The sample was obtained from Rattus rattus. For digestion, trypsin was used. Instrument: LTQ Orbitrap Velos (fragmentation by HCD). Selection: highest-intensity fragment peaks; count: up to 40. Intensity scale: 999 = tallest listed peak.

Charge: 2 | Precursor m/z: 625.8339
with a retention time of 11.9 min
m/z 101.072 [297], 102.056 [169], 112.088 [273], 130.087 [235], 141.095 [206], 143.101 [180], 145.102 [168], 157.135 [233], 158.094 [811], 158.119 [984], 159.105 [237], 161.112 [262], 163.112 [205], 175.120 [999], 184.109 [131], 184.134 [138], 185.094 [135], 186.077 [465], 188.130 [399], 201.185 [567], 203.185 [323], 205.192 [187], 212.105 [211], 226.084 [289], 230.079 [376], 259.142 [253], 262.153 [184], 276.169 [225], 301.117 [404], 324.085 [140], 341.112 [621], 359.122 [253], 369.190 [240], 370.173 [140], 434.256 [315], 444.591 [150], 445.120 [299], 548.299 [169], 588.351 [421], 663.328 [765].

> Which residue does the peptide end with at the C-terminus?
R, that is, arginine.

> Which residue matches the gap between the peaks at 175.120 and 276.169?
The gap equals 101.049 and corresponds to threonine (T), which has a residue mass of 101.048.

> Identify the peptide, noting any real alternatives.
- [+304.2054]-ENDAIQTR (99%)

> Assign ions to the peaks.
m/z 101.072: immonium Q
m/z 102.056: immonium E
m/z 112.088: immonium R-17
m/z 158.094: y1-17
m/z 175.120: y1
m/z 259.142: y2-17
m/z 276.169: y2
m/z 301.117: internal NDA
m/z 434.256: b1
m/z 548.299: b2
m/z 588.351: y5
m/z 663.328: b3

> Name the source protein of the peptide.
Rho-associated protein kinase 2 (Rock2, Q62868, Rattus norvegicus), residues 430 to 437.

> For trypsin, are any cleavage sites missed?
Missed cleavages: none.